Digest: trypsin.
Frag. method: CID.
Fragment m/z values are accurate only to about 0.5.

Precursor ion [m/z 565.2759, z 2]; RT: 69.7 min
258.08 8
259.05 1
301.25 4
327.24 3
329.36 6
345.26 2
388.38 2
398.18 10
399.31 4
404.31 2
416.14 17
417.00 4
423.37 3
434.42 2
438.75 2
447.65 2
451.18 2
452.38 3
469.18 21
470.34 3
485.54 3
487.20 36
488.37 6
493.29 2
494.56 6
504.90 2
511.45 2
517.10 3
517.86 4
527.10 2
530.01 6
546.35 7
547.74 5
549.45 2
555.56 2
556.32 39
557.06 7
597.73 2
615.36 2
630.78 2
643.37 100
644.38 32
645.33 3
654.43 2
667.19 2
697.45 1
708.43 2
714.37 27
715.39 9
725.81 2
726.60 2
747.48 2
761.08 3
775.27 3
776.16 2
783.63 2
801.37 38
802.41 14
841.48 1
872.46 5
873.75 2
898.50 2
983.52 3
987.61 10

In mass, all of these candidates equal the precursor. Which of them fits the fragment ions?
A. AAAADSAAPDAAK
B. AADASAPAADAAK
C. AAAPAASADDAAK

B, which is AADASAPAADAAK.

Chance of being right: 0.99
Assigned peaks:
  404.31 y4
  546.35 y6
  643.37 y7
  714.37 y8
  801.37 y9
  872.46 y10
  987.61 y11
  258.08 b3
  416.14 b5
  487.20 b6
  983.52 b12
  398.18 b5-H2O
  469.18 b6-H2O
  708.43 b9-H2O
  301.25 a4
  556.32 parent-H2O++
  417.00 b5 isotope
  470.34 b6-H2O isotope
  488.37 b6 isotope
  644.38 y7 isotope
  715.39 y8 isotope
  802.41 y9 isotope